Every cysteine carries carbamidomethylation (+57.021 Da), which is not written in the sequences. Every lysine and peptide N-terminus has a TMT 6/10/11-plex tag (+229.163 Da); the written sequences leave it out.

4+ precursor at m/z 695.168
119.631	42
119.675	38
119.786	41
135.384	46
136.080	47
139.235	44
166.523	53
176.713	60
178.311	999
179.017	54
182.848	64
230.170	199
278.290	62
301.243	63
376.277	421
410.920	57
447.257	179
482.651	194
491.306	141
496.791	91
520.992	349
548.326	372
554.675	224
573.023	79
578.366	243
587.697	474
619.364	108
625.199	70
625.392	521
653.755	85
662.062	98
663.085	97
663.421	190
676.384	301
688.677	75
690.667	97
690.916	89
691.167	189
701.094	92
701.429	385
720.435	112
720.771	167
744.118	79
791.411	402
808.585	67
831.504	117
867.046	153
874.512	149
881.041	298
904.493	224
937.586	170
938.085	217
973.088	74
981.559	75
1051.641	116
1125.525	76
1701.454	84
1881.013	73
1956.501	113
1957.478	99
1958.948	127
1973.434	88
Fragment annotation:
230.170  tag ion
376.277  y(1)
482.651  b(7)+++
491.306  y(2)
520.992  b(8)+++
548.326  y(3)
554.675  b(9)+++
587.697  b(10)+++
619.364  y(4)
625.392  b(11)+++
663.085  b(12)+++
663.421  b(12)+++ iso1
676.384  y(5)
690.667  precursor-H2O++++
690.916  precursor-NH3++++
691.167  precursor-NH3++++ iso1
701.429  b(13)+++
720.435  b(14)+++
720.771  b(14)+++ iso1
744.118  b(15)+++
791.411  y(6)
831.504  b(9)++
881.041  b(10)++
904.493  y(7)
937.586  b(11)++
938.085  b(11)++ iso1
1051.641  b(13)++
Peptide call: KVTVSKDDTVILDGAGDK, 0.99
Modifications: only the fixed ones
Chemical formula: C111[13C]16H217N25[15N]4O38
Backbone bonds with an ion: 11 of 17
Residues whose order the peaks leave open: K1-D7

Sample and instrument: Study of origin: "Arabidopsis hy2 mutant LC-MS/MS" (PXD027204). Species sampled: Arabidopsis thaliana. Sample conditions: strain: Col-4; material: seedlings; genotype: wild type; medium: half-strength Murashige and Skoog, 1% sucrose, agar; fraction: 5. Digestion of the proteins employed trypsin. Data were collected with HCD fragmentation on Orbitrap Fusion Lumos.